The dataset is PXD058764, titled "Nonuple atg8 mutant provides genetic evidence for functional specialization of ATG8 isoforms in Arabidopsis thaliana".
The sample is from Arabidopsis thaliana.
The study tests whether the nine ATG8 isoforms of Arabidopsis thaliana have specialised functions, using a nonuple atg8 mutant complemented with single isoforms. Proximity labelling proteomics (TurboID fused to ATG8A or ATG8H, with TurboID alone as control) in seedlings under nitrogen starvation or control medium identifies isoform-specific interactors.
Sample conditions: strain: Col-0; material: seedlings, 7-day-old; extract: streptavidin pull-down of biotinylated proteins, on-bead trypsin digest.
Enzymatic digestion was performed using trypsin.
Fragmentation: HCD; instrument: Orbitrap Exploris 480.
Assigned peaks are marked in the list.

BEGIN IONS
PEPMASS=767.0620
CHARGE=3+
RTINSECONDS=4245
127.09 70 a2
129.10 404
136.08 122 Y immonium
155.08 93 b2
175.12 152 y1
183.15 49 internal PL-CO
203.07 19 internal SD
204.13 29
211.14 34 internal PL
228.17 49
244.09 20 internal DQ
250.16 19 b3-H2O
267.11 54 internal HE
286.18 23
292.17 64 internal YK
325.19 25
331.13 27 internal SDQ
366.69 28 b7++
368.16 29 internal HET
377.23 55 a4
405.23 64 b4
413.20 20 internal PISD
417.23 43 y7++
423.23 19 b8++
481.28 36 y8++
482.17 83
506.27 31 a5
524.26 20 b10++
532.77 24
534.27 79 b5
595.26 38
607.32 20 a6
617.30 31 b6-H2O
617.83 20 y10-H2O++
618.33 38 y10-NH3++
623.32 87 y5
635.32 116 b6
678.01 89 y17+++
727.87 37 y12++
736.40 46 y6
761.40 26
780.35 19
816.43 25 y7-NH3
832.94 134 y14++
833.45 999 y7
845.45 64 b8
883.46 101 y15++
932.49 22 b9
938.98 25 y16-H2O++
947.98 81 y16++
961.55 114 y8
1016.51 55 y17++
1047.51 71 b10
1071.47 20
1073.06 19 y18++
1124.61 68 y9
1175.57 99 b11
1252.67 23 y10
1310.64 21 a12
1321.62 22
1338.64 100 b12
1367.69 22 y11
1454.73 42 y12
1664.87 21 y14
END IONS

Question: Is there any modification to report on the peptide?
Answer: No modifications to list.

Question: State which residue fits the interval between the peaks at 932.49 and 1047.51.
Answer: That is a gap of 115.02, so it matches aspartate (D) (residue mass 115.03).

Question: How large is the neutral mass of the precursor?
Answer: Neutral mass: 2298.164 Da; formula: (m/z − 1.00728) × 3.

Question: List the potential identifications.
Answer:
1. GPLHETPISDQYKPLGYLDR (prob. 0.99)